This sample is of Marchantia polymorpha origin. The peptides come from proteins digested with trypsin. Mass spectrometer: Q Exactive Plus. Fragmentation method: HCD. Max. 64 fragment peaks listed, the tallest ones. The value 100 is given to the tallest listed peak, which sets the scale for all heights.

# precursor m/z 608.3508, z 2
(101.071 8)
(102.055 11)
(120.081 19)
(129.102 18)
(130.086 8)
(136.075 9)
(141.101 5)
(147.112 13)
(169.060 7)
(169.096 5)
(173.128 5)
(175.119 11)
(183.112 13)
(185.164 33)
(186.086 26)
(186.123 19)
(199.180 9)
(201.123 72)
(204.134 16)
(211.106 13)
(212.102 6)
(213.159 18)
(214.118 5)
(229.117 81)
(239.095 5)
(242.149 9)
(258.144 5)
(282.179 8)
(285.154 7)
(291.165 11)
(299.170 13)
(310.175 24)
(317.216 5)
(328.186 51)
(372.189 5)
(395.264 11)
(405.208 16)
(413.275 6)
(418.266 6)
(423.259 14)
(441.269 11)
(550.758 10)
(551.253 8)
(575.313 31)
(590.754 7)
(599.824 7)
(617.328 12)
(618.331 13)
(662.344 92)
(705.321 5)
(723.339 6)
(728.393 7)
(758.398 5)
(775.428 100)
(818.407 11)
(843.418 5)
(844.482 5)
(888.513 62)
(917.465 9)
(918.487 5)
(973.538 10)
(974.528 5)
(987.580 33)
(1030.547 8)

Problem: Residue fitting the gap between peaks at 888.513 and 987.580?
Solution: The step is 99.067; valine (V) has residue mass 99.068 and matches it.

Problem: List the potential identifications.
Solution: EVVILSGLNSGK
Certainty: 0.99

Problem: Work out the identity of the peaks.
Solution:
102.055 → a1
129.102 → y1-H2O
130.086 → y1-NH3
147.112 → y1
185.164 → VI-CO internal
186.123 → y2-H2O
201.123 → a2
204.134 → y2
211.106 → b2-H2O
213.159 → VI internal
229.117 → b2
258.144 → LSG internal
285.154 → GLN internal
291.165 → y3
310.175 → b3-H2O
328.186 → b3
372.189 → SGLN internal
405.208 → y4
413.275 → a4
423.259 → b4-H2O
441.269 → b4
575.313 → y6
662.344 → y7
758.398 → y8-NH3
775.428 → y8
888.513 → y9
987.580 → y10
Looks chimeric with: GQLVLENWEK, 2+, precursor 608.32. Ions: b2 186.086, b3 299.170, y5 705.321, y6 818.407, y7 917.465, y8 1030.547